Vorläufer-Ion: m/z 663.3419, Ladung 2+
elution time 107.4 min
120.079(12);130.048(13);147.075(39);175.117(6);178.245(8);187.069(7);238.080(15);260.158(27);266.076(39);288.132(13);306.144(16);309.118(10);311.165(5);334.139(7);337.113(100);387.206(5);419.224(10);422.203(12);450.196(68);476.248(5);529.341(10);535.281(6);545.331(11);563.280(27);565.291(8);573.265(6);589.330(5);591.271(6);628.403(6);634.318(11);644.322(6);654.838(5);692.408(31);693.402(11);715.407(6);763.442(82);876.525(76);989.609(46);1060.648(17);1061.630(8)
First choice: GEFTGVAVASFLQ
Match probability: 99%
Modifications: none | Formula: C61H92N14O19 | Mass error: +2.2 ppm | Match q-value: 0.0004 | Measured neutral mass: 1324.669 Da | Specificity: one end was not made by the enzyme | Order not fixed by the main ion series: G1-E2, T4-V6, A7-V8, A9-F11
Peak identities: y1 (147.075), a6 (563.280), y2 (260.158), a3 (306.144), y1-NH3 (130.048), imm(F) (120.079), y5 (565.291), b2 (187.069), b3 (334.139), b6-H2O (573.265), b6 (591.271), y4-H2O (476.248)

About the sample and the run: Conditions of this sample: organism: Saccharomyces cerevisiae. Protease: trypsin. How were the ions fragmented? By HCD.